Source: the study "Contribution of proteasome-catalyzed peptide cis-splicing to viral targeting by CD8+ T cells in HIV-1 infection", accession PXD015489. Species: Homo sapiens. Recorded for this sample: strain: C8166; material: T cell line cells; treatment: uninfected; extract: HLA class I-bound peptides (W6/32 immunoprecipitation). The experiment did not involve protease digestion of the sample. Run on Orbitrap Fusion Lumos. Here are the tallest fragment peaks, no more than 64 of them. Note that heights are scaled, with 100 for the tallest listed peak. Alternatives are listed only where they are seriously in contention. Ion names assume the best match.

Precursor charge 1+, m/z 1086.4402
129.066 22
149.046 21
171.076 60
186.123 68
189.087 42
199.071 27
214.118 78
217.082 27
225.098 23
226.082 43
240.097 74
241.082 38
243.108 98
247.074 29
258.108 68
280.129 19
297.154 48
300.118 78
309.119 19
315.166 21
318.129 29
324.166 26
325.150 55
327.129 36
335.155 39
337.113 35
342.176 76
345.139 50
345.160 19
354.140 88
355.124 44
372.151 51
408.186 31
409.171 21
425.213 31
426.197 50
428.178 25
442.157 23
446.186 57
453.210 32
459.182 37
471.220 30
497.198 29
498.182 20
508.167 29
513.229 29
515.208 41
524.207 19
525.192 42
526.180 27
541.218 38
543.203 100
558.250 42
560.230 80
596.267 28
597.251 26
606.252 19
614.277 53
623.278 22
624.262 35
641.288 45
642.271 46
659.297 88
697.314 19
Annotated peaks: {"189.087": "b2+", "318.129": "b3+", "446.186": "b4+", "560.230": "b5+", "659.297": "b6+", "428.178": "b4-H2O+", "543.203": "b5-NH3+", "641.288": "b6-H2O+", "642.271": "b6-NH3+"}
Match: TSEQNVMDY (prob. 99%)
PTMs: none; Calculated mass: 1085.4335 Da; Mass error: -0.6 ppm; Explained intensity: 19%; Cleavages seen: 5 of 8